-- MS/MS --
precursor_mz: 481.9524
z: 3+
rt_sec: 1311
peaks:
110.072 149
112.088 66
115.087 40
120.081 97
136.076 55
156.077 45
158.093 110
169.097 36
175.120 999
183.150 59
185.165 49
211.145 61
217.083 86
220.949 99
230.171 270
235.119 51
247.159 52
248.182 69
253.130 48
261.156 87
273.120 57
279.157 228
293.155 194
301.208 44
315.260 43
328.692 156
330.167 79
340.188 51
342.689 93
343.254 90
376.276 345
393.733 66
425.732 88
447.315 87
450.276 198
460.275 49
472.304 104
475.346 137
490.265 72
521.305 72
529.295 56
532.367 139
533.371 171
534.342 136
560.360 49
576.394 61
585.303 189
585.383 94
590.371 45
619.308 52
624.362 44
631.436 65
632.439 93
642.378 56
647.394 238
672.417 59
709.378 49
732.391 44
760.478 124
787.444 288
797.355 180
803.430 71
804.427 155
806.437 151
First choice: (+229.16)-AM(+15.99)HVIGDVK(+229.16) (confidence 99%)
Mods: a TMT 6/10/11-plex tag on the N-terminus, oxidation on M2 and a TMT 6/10/11-plex tag on K9 | Formula: C58[13C]8H112N14[15N]2O17S | Monoisotopic mass: 1442.8321 Da | Error: +2.3 ppm | Explained intensity: 26% | Backbone bonds with an ion: 7 of 8 | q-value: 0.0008 | Source protein: Ribose-phosphate pyrophosphokinase (prs, A0A6P1ZM53)
Assignments:
y1	376.276
intact tag	230.171
y4	647.394
b3(2+)	293.155
b3	585.303
imm(H)	110.072
y2	475.346
y5	760.478
b4(2+)	342.689
b3-CH4SO	521.305
y3	590.371
b1	301.208

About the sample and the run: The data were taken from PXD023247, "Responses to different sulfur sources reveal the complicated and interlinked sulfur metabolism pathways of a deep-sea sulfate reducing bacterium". Organism(s): Oceanidesulfovibrio marinus. Cleavage enzyme: trypsin. The peptide ions were fragmented by HCD; the mass spectrometer was Q Exactive Plus.